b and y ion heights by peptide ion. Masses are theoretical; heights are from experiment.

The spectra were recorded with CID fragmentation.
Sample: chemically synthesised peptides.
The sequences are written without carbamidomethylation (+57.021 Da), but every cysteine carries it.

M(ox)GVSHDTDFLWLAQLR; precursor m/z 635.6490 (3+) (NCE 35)
205.064 = 1 b2 / 244.153 = 2 y4++ / 288.203 = 15 y2 / 300.695 = 5 y5++ / 304.133 = 1 b3 / 322.129 = 1 b6++
391.165 = 2 b4 / 393.735 = 24 y6++ / 416.262 = 26 y3 / 430.166 = 6 b8++ / 487.299 = 83 y4 / 503.700 = 23 b9++
528.224 = 7 b5 / 560.242 = 42 b10++ / 581.324 = 9 y9++ / 600.383 = 56 y5 / 643.250 = 3 b6 / 653.282 = 74 b11++
689.362 = 1 y11++ / 709.824 = 100 b12++ / 745.343 = 24 b13++ / 757.891 = 6 y12++ / 786.462 = 52 y6 / 801.407 = 15 y13++
809.372 = 36 b14++ / 859.325 = 9 b8 / 865.914 = 24 b15++ / 879.452 = 6 y15++ / 899.546 = 4 y7 / 1006.393 = 10 b9
1046.615 = 1 y8 / 1119.478 = 21 b10 / 1305.557 = 1 b11

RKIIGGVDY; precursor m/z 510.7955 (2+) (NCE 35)
182.081 = 6 y1 / 256.189 = 1 b4++ / 285.203 = 1 b2 / 297.108 = 14 y2 / 313.211 = 1 b6++ / 362.745 = 8 b7++
396.177 = 1 y3 / 398.287 = 8 b3 / 420.259 = 100 b8++ / 453.198 = 1 y4 / 511.371 = 1 b4 / 568.393 = 4 b5
623.304 = 3 y6 / 625.414 = 4 b6 / 724.483 = 23 b7 / 736.388 = 1 y7 / 839.510 = 12 b8 / 864.483 = 1 y8

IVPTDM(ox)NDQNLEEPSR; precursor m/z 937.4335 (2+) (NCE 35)
359.204 = 5 y3 / 411.260 = 1 b4 / 488.246 = 4 y4 / 526.287 = 1 b5 / 544.254 = 1 y9++ / 617.289 = 2 y5
673.323 = 1 b6 / 674.794 = 1 y11++ / 730.373 = 1 y6 / 732.307 = 1 y12++ / 787.365 = 1 b7 / 831.357 = 100 y14++
844.416 = 1 y7 / 880.891 = 1 y15++ / 902.392 = 1 b8 / 972.474 = 2 y8 / 1030.451 = 1 b9 / 1087.501 = 1 y9
1144.494 = 1 b10 / 1201.544 = 1 y10 / 1257.578 = 1 b11 / 1348.580 = 2 y11 / 1386.621 = 2 b12 / 1463.607 = 1 y12
1515.663 = 4 b13 / 1564.654 = 1 y13 / 1661.707 = 1 y14 / 1699.748 = 1 b15

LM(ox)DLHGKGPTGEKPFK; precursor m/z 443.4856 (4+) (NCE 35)
147.113 = 2 y1 / 196.121 = 1 y3++ / 260.168 = 1 y4++ / 261.127 = 8 b2 / 269.485 = 1 y7+++ / 271.143 = 1 b7+++
294.181 = 1 y2 / 313.652 = 8 b5++ / 320.843 = 1 y9+++ / 324.689 = 1 y5++ / 342.163 = 2 b6++ / 353.200 = 2 y6++
356.183 = 2 b10+++ / 363.541 = 1 y10+++ / 375.190 = 1 b11+++ / 376.154 = 35 b3 / 382.549 = 16 y11+++ / 391.234 = 11 y3
406.210 = 4 b7++ / 418.205 = 2 b12+++ / 428.235 = 100 y12+++ / 434.721 = 24 b8++ / 452.250 = 2 y8++ / 465.930 = 80 y13+++
480.761 = 14 y9++ / 489.238 = 4 b4 / 519.329 = 4 y4 / 533.771 = 3 b10++ / 542.277 = 33 b15+++ / 544.809 = 4 y10++
562.282 = 3 b11++ / 573.319 = 47 y11++ / 626.297 = 8 b5 / 626.803 = 8 b12++ / 641.849 = 13 y12++ / 648.372 = 1 y5
683.318 = 4 b6 / 690.851 = 2 b13++ / 698.391 = 4 y13++ / 705.393 = 4 y6 / 739.377 = 1 b14++ / 755.904 = 3 y14++
806.441 = 1 y7 / 811.413 = 1 b7 / 812.911 = 1 b15++ / 868.435 = 1 b8 / 903.493 = 1 y8 / 960.515 = 1 y9
1066.535 = 1 b10 / 1123.556 = 1 b11